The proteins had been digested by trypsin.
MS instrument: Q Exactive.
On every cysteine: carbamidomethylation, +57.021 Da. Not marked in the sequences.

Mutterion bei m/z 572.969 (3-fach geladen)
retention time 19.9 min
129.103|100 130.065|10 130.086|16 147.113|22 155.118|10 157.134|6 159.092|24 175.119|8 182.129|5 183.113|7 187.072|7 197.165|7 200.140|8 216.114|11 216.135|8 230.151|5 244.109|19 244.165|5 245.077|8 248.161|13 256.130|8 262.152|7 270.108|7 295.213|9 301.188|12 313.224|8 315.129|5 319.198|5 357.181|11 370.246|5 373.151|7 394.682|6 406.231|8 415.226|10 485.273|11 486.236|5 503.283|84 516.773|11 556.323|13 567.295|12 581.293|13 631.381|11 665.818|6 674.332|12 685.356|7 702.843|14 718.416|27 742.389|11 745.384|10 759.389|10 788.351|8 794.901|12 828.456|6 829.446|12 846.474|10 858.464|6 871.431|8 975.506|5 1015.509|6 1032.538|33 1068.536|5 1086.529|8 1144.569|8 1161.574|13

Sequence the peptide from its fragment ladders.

For the precursor at m/z 572.969 in charge state 3+, the neutral mass is 1715.885 Da.

y fragments, read from the C-terminus, starting with one water and one proton (19.018):
y1 147.113: +128.095 = K
y2 248.161: +101.048 = T
y3 319.198: +71.037 = A
y4 406.231: +87.033 = S
y5 503.283: +97.052 = P
y6 631.381: +128.098 = K
y7 718.416: +87.035 = S
y8 846.474: +128.058 = Q
y9 975.506: +129.032 = E
y10 1032.538: +57.032 = G
y11 1161.574: +129.036 = E
Taking the last y ion from MH+ leaves 555.32 = residues left unassigned

b-ion series, N-terminus onward, starting at 1.007 (a proton):
b2 200.140: +199.133 = possibly A + K
b3 313.224: +113.084 = L/I
b4 370.246: +57.022 = G
b5 556.323: +186.077 = W
b? 742.389: +186.066 = possibly W, or A + D, or E + G
b? 871.431: +129.042 = E
b? 1086.529: +215.098 = possibly N + T, or Q + S

So far the sequence reads [gap 199.133]LGWEGEQSKPSATK, with masses in place of the unread parts. Any L could be I.

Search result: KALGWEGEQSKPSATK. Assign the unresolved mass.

Gap 199.133 -> KA (199.132)
Peptide mass: 1715.884 Da (calculated).

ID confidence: almost certain, 99%
Peak assignments:
129.103,y1-H2O
503.283,y5
1032.538,y10
718.416,y7
159.092,imm(W)
147.113,y1
244.109,int GW
130.086,y1-NH3
702.843,y13++
248.161,y2
1161.574,y11
581.293,y11++
556.323,b5
301.188,y3-H2O
674.332,y12++
567.295,precursor-NH3+++
794.901,y15++
829.446,y8-NH3
516.773,y10++
357.181,int PSAT
216.114,int GW-CO
485.273,y5-H2O
742.389,b7
631.381,y6
846.474,y8
415.226,y8-NH3++
759.389,y14++
295.213,b3-H2O
216.135,int SK
200.140,b2
406.231,y4
313.224,b3
871.431,b8
256.130,int PSA
1086.529,b10
187.072,int EG
373.151,int GWE
183.113,b2-NH3
1015.509,y10-NH3
828.456,y8-H2O
665.818,y12-NH3++
370.246,b4
315.129,int GEQ
486.236,int LGWE
182.129,b2-H2O
319.198,y3
975.506,y9
230.151,y2-H2O